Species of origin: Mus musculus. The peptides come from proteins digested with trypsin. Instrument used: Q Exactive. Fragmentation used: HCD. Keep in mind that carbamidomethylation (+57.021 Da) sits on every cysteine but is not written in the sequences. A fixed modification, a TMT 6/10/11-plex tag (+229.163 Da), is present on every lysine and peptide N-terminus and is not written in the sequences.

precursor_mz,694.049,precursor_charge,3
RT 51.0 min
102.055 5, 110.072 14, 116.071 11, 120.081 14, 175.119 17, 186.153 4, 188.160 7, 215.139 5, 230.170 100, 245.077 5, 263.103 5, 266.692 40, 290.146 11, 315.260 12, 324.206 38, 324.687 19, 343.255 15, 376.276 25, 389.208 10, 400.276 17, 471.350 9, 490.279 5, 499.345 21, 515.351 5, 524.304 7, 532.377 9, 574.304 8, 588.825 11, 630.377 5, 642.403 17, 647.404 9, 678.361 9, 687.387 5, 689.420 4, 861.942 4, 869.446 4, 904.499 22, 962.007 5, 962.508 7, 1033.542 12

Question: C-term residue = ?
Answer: Lysine, i.e. K.

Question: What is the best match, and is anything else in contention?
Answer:
#1 LGVE(+14.02)FDEITADDRK (strong, 90%)

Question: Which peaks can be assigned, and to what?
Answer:
376.276,y(1)
532.377,y(2)
266.692,y(2) 2+
647.404,y(3)
324.206,y(3) 2+
524.304,y(7) 2+
588.825,y(8) 2+
869.446,y(13) 2+
343.255,b(1)
400.276,b(2)
499.345,b(3)
642.403,b(4)
904.499,b(6)
1033.542,b(7)
515.351,y(2)-NH3
630.377,y(3)-NH3
315.260,a(1)
471.350,a(3)
215.139,int(IT)
245.077,int(DE)
263.103,int(FD)
102.055,imm(E)
120.081,imm(F)
230.170,cleaved tag

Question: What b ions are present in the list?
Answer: b1, b2, b3, b4, b6 and b7.

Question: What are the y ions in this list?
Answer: y1, y2, y3, y7, y8 and y13.

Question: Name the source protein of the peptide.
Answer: Fatty acid-binding protein, adipocyte (Fabp4, P04117), residues 67 to 80.

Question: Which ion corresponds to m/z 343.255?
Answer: mz=343.255; ion=b(1); description=the first residue (L), charge 1+